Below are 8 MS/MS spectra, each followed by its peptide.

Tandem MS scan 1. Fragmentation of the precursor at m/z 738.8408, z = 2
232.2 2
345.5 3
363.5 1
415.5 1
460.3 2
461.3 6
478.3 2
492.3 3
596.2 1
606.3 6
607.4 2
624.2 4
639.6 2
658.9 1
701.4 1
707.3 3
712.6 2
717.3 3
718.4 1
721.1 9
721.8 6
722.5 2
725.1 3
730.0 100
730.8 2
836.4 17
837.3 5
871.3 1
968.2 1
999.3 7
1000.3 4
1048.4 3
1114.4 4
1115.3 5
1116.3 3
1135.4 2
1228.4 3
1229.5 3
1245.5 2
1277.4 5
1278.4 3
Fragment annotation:
y2: 232.2
y4: 492.3
y5: 606.3
y7: 836.4
y8: 999.3
y10: 1277.4
y10^2+: 639.6
b7: 871.3
b10: 1245.5
y6-H2O: 717.3
b4-H2O: 460.3
b4-NH3: 461.3
b5-NH3: 624.2
b6-NH3: 725.1
b9-NH3: 1115.3
b10-NH3: 1228.4
precursor-H2O^2+: 730.0
y5 M+1: 607.4
y7 M+1: 837.3
y8 M+1: 1000.3
b9-NH3 M+1: 1116.3
y10 M+1: 1278.4
Putative peptide: QAYDYTENFIGR
ID confidence: confident
Next best: none close
Monoisotopic mass: 1475.6681 Da
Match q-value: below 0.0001

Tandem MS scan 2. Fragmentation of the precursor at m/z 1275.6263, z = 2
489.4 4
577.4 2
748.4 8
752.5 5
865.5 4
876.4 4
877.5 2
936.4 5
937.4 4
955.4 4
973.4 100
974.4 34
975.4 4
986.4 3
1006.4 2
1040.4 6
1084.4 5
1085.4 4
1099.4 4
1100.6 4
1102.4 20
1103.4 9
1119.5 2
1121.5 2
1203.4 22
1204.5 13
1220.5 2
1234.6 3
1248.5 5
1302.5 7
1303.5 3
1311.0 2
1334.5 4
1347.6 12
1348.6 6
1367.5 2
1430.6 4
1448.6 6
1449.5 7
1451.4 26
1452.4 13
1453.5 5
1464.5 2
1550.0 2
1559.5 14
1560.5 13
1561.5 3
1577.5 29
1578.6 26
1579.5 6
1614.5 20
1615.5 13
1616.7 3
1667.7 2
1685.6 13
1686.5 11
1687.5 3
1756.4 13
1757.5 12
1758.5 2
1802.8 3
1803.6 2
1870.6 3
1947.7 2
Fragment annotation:
y8: 748.4
y10: 876.4
y11: 973.4
y12: 1102.4
y13: 1203.4
y14: 1302.5
y15: 1451.4
y16: 1614.5
y17: 1685.6
y18: 1756.4
y21^2+: 1040.4
b8: 865.5
b9: 936.4
b10: 1099.4
b11: 1248.5
b12: 1347.6
b13: 1448.6
b14: 1577.5
b17: 1802.8
y11-H2O: 955.4
y12-H2O: 1084.4
y17-H2O: 1667.7
b13-H2O: 1430.6
b14-H2O: 1559.5
a11: 1220.5
y10 M+1: 877.5
y11 M+1: 974.4
y12 M+1: 1103.4
y13 M+1: 1204.5
y14 M+1: 1303.5
b12 M+1: 1348.6
y15 M+1: 1452.4
b14-H2O M+1: 1560.5
b14 M+1: 1578.6
y16 M+1: 1615.5
y17 M+1: 1686.5
y18 M+1: 1757.5
b17 M+1: 1803.6
Putative peptide: LIDEPLLAAYC(+45.99)VTEPGAGSDVSGVK
ID confidence: confident
Next best: none close
Monoisotopic mass: 2549.2393 Da
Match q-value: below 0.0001
Species: Bemisia tabaci

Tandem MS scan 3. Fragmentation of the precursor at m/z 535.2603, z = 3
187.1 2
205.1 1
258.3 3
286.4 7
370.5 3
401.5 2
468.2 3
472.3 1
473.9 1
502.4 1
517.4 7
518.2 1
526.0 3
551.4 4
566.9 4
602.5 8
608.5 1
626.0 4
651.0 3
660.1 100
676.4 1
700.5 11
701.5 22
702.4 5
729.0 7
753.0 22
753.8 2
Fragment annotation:
y9^2+: 517.4
y10^2+: 566.9
y11^2+: 602.5
y12^2+: 660.1
y13^2+: 753.0
b2: 286.4
b4: 472.3
y12-H2O^2+: 651.0
a2: 258.3
Putative peptide: VWDAVSGEELHSFK
ID confidence: probable
Next best: none close
Monoisotopic mass: 1602.7678 Da
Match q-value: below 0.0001
Species: Bemisia tabaci

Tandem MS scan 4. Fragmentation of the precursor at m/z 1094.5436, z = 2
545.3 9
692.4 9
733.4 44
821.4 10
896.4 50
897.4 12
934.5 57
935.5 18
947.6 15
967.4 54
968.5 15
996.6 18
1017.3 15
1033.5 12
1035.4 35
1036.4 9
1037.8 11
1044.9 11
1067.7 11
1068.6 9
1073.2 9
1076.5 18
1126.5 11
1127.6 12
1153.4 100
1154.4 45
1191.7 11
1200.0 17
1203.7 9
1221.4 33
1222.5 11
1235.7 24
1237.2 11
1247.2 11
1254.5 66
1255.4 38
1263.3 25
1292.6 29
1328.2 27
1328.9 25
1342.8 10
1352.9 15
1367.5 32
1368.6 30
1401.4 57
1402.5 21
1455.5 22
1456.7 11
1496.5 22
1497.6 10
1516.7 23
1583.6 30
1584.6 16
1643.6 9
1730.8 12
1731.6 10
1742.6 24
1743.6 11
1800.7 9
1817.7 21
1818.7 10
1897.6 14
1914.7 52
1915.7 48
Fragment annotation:
y5: 545.3
y7: 733.4
y8: 896.4
y9: 967.4
y11: 1153.4
y12: 1254.5
y13: 1367.5
y14: 1496.5
y15: 1583.6
y16: 1730.8
y17: 1817.7
y19^2+: 1037.8
b6: 692.4
b7: 821.4
b8: 934.5
b9: 1035.4
b11: 1221.4
b12: 1292.6
b13: 1455.5
b15: 1643.6
b16: 1742.6
b18: 1914.7
y17-NH3: 1800.7
b9-H2O: 1017.3
b18-NH3: 1897.6
y8 M+1: 897.4
b8 M+1: 935.5
y9 M+1: 968.5
b9 M+1: 1036.4
y11 M+1: 1154.4
b11 M+1: 1222.5
y12 M+1: 1255.4
y13 M+1: 1368.6
b13 M+1: 1456.7
y14 M+1: 1497.6
y15 M+1: 1584.6
y16 M+1: 1731.6
b16 M+1: 1743.6
y17 M+1: 1818.7
b18 M+1: 1915.7
Putative peptide: LKESFSELTGEAYSTVGDVR
ID confidence: confident
Next best: none close
Monoisotopic mass: 2187.0695 Da
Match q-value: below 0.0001
Species: Bemisia tabaci

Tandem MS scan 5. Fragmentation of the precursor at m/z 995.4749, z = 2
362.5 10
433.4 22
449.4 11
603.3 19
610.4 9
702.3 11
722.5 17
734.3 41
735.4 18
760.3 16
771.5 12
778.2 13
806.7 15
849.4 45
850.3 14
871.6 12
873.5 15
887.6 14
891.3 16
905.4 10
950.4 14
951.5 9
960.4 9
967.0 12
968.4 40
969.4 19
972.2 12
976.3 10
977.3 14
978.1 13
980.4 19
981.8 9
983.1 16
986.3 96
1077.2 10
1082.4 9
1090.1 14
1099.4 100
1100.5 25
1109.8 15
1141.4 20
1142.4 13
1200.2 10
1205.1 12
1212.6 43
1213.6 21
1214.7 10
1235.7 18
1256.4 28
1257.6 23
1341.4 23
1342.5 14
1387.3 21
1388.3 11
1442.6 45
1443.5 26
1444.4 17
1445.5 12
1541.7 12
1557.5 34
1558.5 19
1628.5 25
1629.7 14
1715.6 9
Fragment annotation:
y6: 603.3
y7: 734.3
y8: 849.4
y10: 1099.4
y11: 1212.6
y12: 1341.4
y13: 1442.6
y14: 1541.7
y14^2+: 771.5
y15^2+: 806.7
y16^2+: 871.6
b7: 778.2
b8: 891.3
b10: 1141.4
b11: 1256.4
b12: 1387.3
b14: 1557.5
b15: 1628.5
b16: 1715.6
y10-NH3: 1082.4
b7-H2O: 760.3
y7 M+1: 735.4
y8 M+1: 850.3
y10 M+1: 1100.5
b10 M+1: 1142.4
y11 M+1: 1213.6
b11 M+1: 1257.6
y12 M+1: 1342.5
b12 M+1: 1388.3
y13 M+1: 1443.5
b14 M+1: 1558.5
b15 M+1: 1629.7
Putative peptide: C(+45.99)VEAVTEILHDMGIASQK
ID confidence: confident
Next best: none close
Monoisotopic mass: 1988.9370 Da
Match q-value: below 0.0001
Species: Bemisia tabaci

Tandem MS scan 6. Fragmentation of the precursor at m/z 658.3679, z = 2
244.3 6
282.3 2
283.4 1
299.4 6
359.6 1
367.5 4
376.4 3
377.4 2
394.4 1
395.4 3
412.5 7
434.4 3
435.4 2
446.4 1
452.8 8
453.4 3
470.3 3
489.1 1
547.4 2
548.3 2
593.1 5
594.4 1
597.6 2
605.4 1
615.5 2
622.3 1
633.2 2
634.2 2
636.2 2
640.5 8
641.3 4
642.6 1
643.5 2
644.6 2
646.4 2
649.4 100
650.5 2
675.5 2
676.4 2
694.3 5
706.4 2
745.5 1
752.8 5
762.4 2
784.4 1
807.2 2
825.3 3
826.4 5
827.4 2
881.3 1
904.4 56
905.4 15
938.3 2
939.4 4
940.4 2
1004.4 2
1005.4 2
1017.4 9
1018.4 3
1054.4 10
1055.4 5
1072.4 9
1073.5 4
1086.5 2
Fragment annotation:
y2: 244.3
y5: 593.1
y6: 694.3
y8: 904.4
y8^2+: 452.8
y9: 1017.4
b10: 1072.4
y6-H2O: 676.4
b9-H2O: 939.4
b10-H2O: 1054.4
precursor-H2O^2+: 649.4
y8 M+1: 905.4
y9 M+1: 1018.4
b10 M+1: 1073.5
Putative peptide: QGLLPLTFSDPK
ID confidence: confident
Next best: none close
Monoisotopic mass: 1314.7184 Da
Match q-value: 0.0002

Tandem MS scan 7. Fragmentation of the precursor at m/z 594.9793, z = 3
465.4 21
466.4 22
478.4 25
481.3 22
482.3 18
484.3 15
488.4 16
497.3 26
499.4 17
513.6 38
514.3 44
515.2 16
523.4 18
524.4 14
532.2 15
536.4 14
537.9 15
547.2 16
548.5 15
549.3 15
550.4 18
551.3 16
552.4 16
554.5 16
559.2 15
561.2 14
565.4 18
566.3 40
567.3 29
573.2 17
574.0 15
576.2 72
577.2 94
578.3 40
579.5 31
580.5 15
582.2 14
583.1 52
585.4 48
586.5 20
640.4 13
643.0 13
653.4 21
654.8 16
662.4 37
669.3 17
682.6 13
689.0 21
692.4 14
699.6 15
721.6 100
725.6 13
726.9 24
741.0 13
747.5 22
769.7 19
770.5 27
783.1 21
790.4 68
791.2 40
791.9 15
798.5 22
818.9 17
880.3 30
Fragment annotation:
y4: 478.4
y6: 662.4
y7: 790.4
y10^2+: 566.3
y13^2+: 747.5
b8: 880.3
b9^2+: 497.3
b10^2+: 561.2
b13^2+: 726.9
b15^2+: 818.9
b6 or b12^2+: 653.4
Putative peptide: DSSFDTNLLQAIFLAK
ID confidence: probable
Next best: none close
Monoisotopic mass: 1781.9200 Da
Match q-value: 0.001
Species: Bemisia tabaci

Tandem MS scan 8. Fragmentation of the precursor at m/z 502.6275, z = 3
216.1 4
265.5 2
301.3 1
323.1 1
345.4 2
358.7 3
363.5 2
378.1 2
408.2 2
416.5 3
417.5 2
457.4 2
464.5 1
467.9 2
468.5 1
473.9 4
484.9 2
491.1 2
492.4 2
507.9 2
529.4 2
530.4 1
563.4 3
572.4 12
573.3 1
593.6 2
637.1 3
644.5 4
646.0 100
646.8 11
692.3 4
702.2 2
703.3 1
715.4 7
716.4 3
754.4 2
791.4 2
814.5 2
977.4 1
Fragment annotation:
y4: 529.4
y5: 644.5
y6: 715.4
y6^2+: 358.7
y7: 814.5
y9^2+: 507.9
y10^2+: 572.4
y11^2+: 646.0
b2: 216.1
b6: 692.3
b7: 791.4
b9: 977.4
y10-H2O^2+: 563.4
y6 M+1: 716.4
Putative peptide: SKFESLVADLIKR
ID confidence: confident
Next best: none close
Monoisotopic mass: 1504.8613 Da
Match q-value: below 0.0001

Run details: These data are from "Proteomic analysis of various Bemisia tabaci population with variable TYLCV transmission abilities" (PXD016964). Sample from Bemisia tabaci. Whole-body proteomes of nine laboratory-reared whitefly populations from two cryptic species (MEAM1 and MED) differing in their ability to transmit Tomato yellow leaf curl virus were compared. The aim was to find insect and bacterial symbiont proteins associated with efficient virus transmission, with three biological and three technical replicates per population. Experimental condition: material: whole adult insects; medium: cotton seedlings. Enzyme used for proteolysis: trypsin. Analysis was carried out on LTQ Orbitrap Velos. Fragments were measured at unit resolution, so match them within 0.5 m/z.